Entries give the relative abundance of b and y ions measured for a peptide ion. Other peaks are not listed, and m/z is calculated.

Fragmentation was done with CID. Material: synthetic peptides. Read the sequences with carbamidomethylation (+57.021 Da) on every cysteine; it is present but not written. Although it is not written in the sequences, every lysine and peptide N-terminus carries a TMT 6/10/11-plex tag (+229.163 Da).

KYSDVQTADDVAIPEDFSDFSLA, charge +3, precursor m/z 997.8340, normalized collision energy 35
<peaks>
933.006(1000) (b13++)
1127.489(530) (y10)
876.464(200) (b12++)
840.946(60) (b11++)
1240.573(40) (y11)
733.898(20) (b9++)
791.412(20) (b10++)
901.394(20) (y8)
1311.610(20) (y12)
952.550(10) (b4)
1177.102(10) (b17++)
</peaks>

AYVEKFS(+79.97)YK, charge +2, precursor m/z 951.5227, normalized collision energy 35
<peaks>
853.406(1000) (y4)
539.339(770) (y2)
376.276(450) (y1)
692.382(450) (b4)
1049.640(350) (b5)
1196.708(330) (b6)
563.339(220) (b3)
801.423(190) (y8++)
1210.664(190) (y5)
706.337(120) (y3)
301.207(110) (b1)
464.271(110) (b2)
670.357(80) (y6++)
1526.770(80) (b8)
525.323(60) (b5++)
719.891(50) (y7++)
1438.775(50) (y7)
598.858(40) (b6++)
605.836(40) (y5++)
763.888(40) (b8++)
682.357(20) (b7++)
1339.706(20) (y6)
1363.706(20) (b7)
427.207(10) (y4++)
1601.838(10) (y8)
</peaks>

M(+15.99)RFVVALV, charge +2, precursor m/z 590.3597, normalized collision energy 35
<peaks>
531.820(1000) (b7++)
500.344(700) (y5)
475.278(350) (b6++)
949.549(130) (b6)
439.760(120) (b5++)
231.170(60) (y2)
533.307(40) (b2)
878.512(40) (b5)
390.225(30) (b4++)
779.444(20) (b4)
803.514(20) (y7)
1062.633(20) (b7)
</peaks>